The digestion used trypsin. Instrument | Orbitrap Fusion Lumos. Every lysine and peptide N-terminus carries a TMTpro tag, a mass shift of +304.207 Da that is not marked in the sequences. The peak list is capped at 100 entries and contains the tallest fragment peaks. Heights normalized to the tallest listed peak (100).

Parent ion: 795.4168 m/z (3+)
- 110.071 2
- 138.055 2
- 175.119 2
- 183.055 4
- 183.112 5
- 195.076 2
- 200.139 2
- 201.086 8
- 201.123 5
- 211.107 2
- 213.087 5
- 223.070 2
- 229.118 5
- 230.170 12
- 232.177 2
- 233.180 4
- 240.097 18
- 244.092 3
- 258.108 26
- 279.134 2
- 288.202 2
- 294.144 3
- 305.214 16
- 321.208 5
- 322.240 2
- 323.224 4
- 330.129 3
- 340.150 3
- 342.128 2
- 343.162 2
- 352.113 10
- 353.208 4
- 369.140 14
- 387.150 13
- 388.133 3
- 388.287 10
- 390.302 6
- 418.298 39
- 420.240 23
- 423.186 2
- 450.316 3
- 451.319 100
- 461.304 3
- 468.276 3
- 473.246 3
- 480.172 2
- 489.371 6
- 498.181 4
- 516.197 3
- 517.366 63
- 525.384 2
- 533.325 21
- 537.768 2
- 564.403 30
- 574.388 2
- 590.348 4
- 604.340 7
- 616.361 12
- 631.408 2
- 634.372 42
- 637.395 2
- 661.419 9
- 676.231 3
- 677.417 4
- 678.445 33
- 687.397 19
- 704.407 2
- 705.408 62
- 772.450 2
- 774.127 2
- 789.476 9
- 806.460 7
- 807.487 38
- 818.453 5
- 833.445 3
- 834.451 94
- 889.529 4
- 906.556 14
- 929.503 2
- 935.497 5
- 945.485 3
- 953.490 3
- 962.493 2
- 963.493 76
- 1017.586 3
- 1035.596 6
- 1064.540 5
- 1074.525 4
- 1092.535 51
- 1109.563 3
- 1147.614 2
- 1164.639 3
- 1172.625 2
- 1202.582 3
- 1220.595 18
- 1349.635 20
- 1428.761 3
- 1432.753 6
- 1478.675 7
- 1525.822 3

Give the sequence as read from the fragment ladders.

The precursor, m/z 795.4168 with charge state 3+, has neutral mass 2383.229 Da.

The y ladder begins at 19.018 (water plus a proton) and is read from the C-terminus:
y1 451.319: +432.301 = K(+304.21)
y2 564.403: +113.084 = L/I
y3 678.445: +114.042 = N
y4 807.487: +129.042 = E
y5 906.556: +99.069 = V
y6 1035.596: +129.040 = E
y7 1164.639: +129.043 = E
From the final y ion to the whole peptide (MH+): 1219.60 = an unresolved gap

b series | from N-terminus | start H+ (1.007):
b1 420.240: +419.233 = D with the terminal +304.21
b2 533.325: +113.085 = L/I
b3 634.372: +101.047 = T
b4 705.408: +71.036 = A
b5 834.451: +129.043 = E
b6 963.493: +129.042 = E
b7 1092.535: +129.042 = E
b8 1220.595: +128.060 = Q
b9 1349.635: +129.040 = E
b10 1478.675: +129.040 = E

Match: DITAEEEQEEVENLK, calculated mass 2383.225 Da. Telling L from I takes more than these masses.

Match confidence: near certain
Explained peaks:
201.086 internal AE
201.123 internal EV-CO
211.107 internal EV-H2O
229.118 internal EV
240.097 internal EQ-H2O
244.092 internal EN
258.108 internal EQ
305.214 tag ion
330.129 internal AEE
343.162 internal VEN
369.140 internal EEQ-H2O
387.150 internal EEQ
388.133 internal EEE
420.240 b1
451.319 y1
533.325 b2
564.403 y2
616.361 b3-H2O
634.372 b3
661.419 y3-NH3
677.417 a4
678.445 y3
687.397 b4-H2O
705.408 b4
789.476 y4-H2O
806.460 a5
807.487 y4
834.451 b5
889.529 y5-NH3
906.556 y5
935.497 a6
945.485 b6-H2O
963.493 b6
1017.586 y6-H2O
1035.596 y6
1064.540 a7
1074.525 b7-H2O
1092.535 b7
1147.614 y7-NH3
1164.639 y7
1202.582 b8-H2O
1220.595 b8
1349.635 b9
1478.675 b10